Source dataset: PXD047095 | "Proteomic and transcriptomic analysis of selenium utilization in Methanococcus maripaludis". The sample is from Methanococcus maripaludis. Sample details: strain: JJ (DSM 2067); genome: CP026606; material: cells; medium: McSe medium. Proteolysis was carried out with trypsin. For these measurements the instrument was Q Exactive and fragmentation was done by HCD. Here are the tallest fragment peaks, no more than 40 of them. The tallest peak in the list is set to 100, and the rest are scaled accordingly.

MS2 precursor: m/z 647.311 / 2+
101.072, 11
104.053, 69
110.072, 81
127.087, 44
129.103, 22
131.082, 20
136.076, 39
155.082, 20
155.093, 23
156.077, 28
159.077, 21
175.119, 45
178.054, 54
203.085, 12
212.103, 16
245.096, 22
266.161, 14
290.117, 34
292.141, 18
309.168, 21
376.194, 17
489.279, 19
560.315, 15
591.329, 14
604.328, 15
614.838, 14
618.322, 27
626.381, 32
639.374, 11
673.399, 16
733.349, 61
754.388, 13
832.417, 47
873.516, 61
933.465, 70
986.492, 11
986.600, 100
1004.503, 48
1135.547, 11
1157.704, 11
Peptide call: SAMATVDELSGGR - high, 99%
Modified residues: none | Molecular formula: C51H88N16O21S | Explained intensity: 42% | Bond coverage: 9 of 12 | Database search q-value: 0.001 | From protein: 5,10-methylenetetrahydromethanopterin reductase (mer, A0A7J9P8K4) | Position in protein: 75-87 | Species: Methanococcus maripaludis | Precursor neutral mass: 1292.607 Da | Residues the ladder does not order: S1-A2, S10-G12
Identified fragments:
mz,ion
175.119,y1
376.194,y4
489.279,y5
618.322,y6
733.349,y7
832.417,y8
933.465,y9
1004.503,y10
1135.547,y11
159.077,b2
290.117,b3
986.492,y10-H2O
131.082,a2
203.085,AM internal
104.053,imm(M)